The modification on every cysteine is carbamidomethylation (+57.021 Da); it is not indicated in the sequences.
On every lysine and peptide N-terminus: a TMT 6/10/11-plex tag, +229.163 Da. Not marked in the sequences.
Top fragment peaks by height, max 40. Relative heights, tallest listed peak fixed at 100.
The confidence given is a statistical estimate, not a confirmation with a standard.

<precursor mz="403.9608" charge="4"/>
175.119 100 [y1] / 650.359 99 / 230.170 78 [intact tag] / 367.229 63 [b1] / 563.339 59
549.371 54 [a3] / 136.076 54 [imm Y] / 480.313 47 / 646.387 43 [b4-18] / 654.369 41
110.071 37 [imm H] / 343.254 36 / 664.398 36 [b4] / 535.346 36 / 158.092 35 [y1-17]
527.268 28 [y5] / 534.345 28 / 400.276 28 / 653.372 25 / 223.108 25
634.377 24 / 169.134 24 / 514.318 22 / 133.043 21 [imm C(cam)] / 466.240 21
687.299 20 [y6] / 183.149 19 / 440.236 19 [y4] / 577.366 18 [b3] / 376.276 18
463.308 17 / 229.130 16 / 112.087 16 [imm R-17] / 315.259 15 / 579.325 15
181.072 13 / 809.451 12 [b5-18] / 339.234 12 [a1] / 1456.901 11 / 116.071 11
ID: HPISYVCSGAHR (very strong)
Modifications: only the fixed ones
Calculated monoisotopic mass: 1611.8143 Da
Bond coverage: 7 of 11
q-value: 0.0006
Protein match: Uncharacterized protein C6orf132 (C6orf132, Q5T0Z8)
Organism: Homo sapiens
Order taken from the database: P2-I3, Y5-V6, G9-H11

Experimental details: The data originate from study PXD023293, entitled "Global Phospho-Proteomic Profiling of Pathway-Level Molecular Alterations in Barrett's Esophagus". The sample material stems from Homo sapiens. Conditions of this sample: material: esophageal biopsy; multiplexed: Barrett's esophagus, paired adjacent normal and non-Barrett's control biopsies. The digest was prepared with trypsin. Data were collected on Q Exactive HF-X. Charge deconvolution was applied to those fragments whose charge was readable.